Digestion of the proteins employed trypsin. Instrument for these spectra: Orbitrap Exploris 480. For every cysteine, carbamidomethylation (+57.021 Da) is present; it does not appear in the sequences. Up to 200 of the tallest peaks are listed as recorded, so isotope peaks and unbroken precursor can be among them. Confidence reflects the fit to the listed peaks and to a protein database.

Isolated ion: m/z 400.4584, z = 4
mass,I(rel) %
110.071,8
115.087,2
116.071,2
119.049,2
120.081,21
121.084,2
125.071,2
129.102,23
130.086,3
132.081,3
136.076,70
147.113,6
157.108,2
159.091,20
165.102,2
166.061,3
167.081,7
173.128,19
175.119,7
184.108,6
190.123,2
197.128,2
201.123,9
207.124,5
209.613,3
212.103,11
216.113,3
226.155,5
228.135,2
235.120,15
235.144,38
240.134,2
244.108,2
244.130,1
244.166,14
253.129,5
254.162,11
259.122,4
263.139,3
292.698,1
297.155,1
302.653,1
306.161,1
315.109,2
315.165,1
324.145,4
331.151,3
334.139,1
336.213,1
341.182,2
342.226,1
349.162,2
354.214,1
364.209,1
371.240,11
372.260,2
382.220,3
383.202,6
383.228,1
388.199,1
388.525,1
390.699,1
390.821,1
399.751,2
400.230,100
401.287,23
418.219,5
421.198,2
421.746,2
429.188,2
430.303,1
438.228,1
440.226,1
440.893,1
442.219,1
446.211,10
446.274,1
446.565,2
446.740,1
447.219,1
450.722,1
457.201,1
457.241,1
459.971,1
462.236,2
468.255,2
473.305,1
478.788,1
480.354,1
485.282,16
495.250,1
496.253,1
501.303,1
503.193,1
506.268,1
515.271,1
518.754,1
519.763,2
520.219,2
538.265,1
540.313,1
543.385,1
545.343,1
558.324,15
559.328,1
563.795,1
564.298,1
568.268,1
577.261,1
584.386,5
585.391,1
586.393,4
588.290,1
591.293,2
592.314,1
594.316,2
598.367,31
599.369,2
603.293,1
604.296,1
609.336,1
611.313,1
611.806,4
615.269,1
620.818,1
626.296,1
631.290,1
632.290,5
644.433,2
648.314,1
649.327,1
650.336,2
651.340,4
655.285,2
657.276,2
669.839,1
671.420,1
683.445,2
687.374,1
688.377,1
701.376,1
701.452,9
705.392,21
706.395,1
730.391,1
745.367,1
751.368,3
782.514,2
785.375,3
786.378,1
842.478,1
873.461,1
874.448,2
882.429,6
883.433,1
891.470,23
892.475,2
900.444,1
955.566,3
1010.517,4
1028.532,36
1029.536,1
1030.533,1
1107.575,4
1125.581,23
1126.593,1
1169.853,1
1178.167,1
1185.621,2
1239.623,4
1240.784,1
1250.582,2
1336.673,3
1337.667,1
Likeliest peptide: YVPNPHWFGEKPK, probability 99%
Chemical formula: C78H107N19O18
Calculated monoisotopic mass: 1597.8041 Da
Bonds covered: 11 of 12
Precursor neutral mass: 1597.804 Da
Specificity: one end was not made by the enzyme
Assigned peaks:
110.071,imm(H)
120.081,imm(F)
121.084,imm(F) isotope
129.102,y1-H2O
130.086,y1-NH3
136.076,imm(Y)
147.113,y1
159.091,imm(W)
184.108,PN-CO internal
197.128,VP internal
207.124,PH-CO internal
212.103,PN internal
226.155,y2-H2O
235.120,PH internal
235.144,a2
244.166,y2
263.139,b2
297.155,GEK-H2O internal
315.165,GEK internal
324.145,HW internal
334.139,FGE internal
349.162,NPH internal
372.260,y3
421.198,PHW internal
446.211,PNPH internal
462.236,FGEK internal
501.303,y4
520.219,WFGE internal
540.313,y5-H2O
558.324,y5
559.328,y5 isotope
568.268,PHWF internal
611.313,y10-H2O++
611.806,y10-NH3++
632.290,PNPHW internal
705.392,y6
706.395,y6 isotope
873.461,y7-H2O
874.448,y7-NH3
891.470,y7
892.475,y7 isotope
1010.517,y8-H2O
1028.532,y8
1029.536,y8 isotope
1107.575,y9-H2O
1125.581,y9
1126.593,y9 isotope
1239.623,y10
1336.673,y11
1337.667,y11 isotope